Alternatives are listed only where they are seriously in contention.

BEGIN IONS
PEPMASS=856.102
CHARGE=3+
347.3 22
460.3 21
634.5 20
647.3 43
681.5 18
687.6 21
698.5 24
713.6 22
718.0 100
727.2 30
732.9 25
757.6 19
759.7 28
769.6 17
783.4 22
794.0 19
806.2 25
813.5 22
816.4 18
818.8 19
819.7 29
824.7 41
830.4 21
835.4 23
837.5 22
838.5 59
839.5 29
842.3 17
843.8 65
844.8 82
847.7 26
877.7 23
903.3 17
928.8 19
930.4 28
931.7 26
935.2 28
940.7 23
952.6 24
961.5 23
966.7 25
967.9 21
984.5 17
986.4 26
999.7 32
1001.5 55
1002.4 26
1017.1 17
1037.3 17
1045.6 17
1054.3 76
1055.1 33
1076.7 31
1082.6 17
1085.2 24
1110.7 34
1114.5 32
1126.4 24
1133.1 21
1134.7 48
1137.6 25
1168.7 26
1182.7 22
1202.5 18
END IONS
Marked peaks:
- 460.3: y4
- 816.4: y7 +EQV
- 930.4: y8 +N
- 1001.5: y9 +A
- 1114.5: y10 +L
- 877.7: y16^2
- 935.2: y17^2 +D
- 1085.2: y19^2 +NW
- 1134.7: y20^2 +V
- 698.5: b6
- 813.5: b7 +D
- 727.2: b13^2
- 783.4: b14^2 +L
- 818.8: b15^2 +A
- 940.7: b17^2 +NE
- 1054.3: b19^2 +QV
- 1110.7: b20^2 +I
- 718.0: b13-H2O^2
- 931.7: b17-H2O^2
- 1002.4: y9 13C
Shortlist: {"NAIVNWDPVDQTVLANEQVIDGR": 0.99}
Modifications: none; Elemental formula: C111H176N32O38; Theoretical neutral mass: 2565.2823 Da; Measured neutral mass: 2565.284 Da; Residues the ladder does not order: N1-I3, N5-W6, P8-V13, Q18-V19, D21-R23

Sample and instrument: Species in the dataset: Bathymodiolus thermophilus and Bathymodiolus azoricus. Experimental condition: material: gill tissue. Digestion of the proteins employed trypsin. Fragments were measured at unit resolution, so match them within 0.5 m/z.